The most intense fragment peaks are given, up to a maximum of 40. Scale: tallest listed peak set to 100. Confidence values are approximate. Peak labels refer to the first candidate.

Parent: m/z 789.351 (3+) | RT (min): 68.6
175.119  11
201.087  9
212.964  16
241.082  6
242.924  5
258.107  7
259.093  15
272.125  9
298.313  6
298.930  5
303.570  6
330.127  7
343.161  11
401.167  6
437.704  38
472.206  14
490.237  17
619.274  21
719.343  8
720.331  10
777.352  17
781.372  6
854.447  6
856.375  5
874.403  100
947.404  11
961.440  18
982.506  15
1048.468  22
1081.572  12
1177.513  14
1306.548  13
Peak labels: 175.119 is y1, 490.237 is y3, 720.331 is y5, 777.352 is y6, 874.403 is y7, 437.704 is y7²⁺, 961.440 is y8, 1048.468 is y9, 1177.513 is y10, 1306.548 is y11, 272.125 is b3, 401.167 is b4, 472.206 is b5, 619.274 is b6, 947.404 is b9, 201.087 is int(AE), 241.082 is int(EE-H2O), 259.093 is int(EE), 330.127 is int(AEE), 343.161 is int(NDI)
Best hit: AAEEAFVNDIEESSPGTEWER, near certain, 99%
Share of listed intensity explained: 79%
Backbone bonds with an ion: 14 of 20
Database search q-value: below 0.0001
From protein: Clathrin light chain A (CLTA, P04973)
Position in protein: 188-208
Organism: Bos taurus
Observed mass: 2365.031 Da
Order taken from the database: A1-E3, V7-D9, T17-E18, W19-E20

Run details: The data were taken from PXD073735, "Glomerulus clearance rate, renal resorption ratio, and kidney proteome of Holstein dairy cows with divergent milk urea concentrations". Sampled organism(s): Bos taurus. Experimental condition: strain: German Holstein; material: kidney cortex and medulla; medium: total mixed ration, 15% crude protein. Cleavage enzyme: trypsin. Instrument = Q Exactive HF.